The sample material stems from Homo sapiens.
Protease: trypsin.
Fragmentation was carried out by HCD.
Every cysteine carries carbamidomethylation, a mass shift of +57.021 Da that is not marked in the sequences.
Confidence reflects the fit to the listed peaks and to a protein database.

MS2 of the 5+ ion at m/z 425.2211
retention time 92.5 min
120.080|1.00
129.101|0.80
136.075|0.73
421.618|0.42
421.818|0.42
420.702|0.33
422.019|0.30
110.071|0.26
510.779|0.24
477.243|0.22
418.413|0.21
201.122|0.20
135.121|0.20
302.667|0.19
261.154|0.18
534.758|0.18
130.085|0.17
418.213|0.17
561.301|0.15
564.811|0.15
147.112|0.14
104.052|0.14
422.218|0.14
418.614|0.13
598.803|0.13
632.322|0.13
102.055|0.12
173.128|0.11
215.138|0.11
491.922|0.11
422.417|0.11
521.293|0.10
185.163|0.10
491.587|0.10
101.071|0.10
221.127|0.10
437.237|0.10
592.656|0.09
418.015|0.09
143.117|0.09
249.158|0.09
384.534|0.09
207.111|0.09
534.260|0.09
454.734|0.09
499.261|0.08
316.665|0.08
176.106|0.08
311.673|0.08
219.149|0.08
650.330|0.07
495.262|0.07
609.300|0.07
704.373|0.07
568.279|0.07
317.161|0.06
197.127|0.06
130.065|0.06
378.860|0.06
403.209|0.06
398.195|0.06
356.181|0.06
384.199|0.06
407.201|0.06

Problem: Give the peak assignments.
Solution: 147.112 y1 +K; 261.154 y3 +GG; 356.181 y6++ +RMY; 420.702 y7++ +E; 477.243 y8++ +I; 534.758 y9++ +D; 598.803 y10++ +K; 437.237 y11+++ +L; 491.587 y12+++ +Y; 650.330 b5; 407.201 b6++ +Y; 129.101 y1-H2O; 130.085 y1-NH3; 495.262 b4-H2O; 632.322 b5-H2O; 316.665 b5-H2O++; 398.195 b6-H2O++; 454.734 b7-H2O++; 102.055 a1; 215.138 a2; 421.618 p-H2O^5; 421.818 p-NH3^5; 521.293 LRNH internal; 104.052 immonium M; 110.071 immonium H; 136.075 immonium Y; 422.019 p-NH3^5 M+1; 422.218 p-NH3^5 M+2; 422.417 p-NH3^5 M+3; 491.922 y12+++ M+1

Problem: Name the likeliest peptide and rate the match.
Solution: {"ELRNHYLKDIERMYGGK": "99%"}